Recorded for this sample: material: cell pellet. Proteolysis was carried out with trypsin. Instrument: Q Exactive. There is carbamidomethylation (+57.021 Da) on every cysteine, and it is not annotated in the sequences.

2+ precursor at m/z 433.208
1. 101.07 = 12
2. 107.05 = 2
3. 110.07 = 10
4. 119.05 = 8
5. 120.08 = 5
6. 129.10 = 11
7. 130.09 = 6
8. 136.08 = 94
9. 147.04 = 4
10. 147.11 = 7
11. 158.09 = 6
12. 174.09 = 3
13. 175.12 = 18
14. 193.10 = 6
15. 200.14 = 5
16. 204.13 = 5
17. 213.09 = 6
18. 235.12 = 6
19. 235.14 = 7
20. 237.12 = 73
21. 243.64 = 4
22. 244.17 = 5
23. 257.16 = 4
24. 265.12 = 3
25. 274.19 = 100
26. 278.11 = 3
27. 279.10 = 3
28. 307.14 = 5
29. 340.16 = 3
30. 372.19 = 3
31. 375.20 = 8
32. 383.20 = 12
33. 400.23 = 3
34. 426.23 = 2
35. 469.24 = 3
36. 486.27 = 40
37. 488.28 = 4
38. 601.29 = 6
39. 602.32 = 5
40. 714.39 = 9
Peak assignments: 175.12 [y1] | 274.19 [y2] | 486.27 [y4] | 243.64 [y4^2+] | 601.29 [y5] | 265.12 [b2] | 158.09 [y1-NH3] | 257.16 [y2-NH3] | 372.19 [y3-NH3] | 469.24 [y4-NH3] | 237.12 [a2] | 213.09 [internal DP] | 279.10 [internal YD] | 136.08 [immonium Y]
Plausible peptides:
  TYDPDVR (confidence 95%)
Formula: C37H56N10O14; Calculated monoisotopic mass: 864.3977 Da; Cleavages seen: 4 of 6; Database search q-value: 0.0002; Precursor neutral mass: 864.401 Da; Order not fixed by the main ion series: T1-Y2, P4-D5